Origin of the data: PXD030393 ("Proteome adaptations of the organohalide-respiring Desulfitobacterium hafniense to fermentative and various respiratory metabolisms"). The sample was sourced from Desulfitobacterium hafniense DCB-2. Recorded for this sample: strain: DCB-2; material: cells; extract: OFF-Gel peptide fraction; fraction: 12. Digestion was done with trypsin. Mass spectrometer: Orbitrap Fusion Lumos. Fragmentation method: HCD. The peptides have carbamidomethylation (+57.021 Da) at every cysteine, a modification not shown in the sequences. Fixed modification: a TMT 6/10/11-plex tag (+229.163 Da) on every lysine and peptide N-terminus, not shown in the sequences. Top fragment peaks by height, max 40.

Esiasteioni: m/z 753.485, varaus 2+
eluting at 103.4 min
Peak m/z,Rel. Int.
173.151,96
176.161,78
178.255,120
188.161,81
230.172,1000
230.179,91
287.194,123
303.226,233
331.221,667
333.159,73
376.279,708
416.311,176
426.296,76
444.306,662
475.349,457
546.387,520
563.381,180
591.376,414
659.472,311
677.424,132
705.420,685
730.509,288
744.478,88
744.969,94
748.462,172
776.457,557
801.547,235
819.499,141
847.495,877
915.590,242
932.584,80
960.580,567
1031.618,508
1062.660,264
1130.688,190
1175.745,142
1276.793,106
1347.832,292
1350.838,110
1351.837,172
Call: TLFNAALAVK
Confidence: 0.99
Modifications: only the fixed ones
Elemental formula: C65[13C]8H122N14[15N]2O17
Theoretical neutral mass: 1504.9383 Da
Cleavages seen: 9 of 9
Protein's organism: Desulfitobacterium hafniense
Observed mass: 1504.955 Da
Residues whose order the peaks leave open: none
Assignments:
230.172	cleaved tag
303.226	a1
331.221	b1
333.159	internal FNA
376.279	y1
416.311	a2
426.296	b2-18
444.306	b2
475.349	y2
546.387	y3
563.381	a3
591.376	b3
659.472	y4
677.424	a4
705.420	b4
730.509	y5
744.478	parent-18^2+
744.969	parent-17^2+
748.462	a5
776.457	b5
801.547	y6
819.499	a6
847.495	b6
915.590	y7
932.584	a7
960.580	b7
1031.618	b8
1062.660	y8
1130.688	b9
1175.745	y9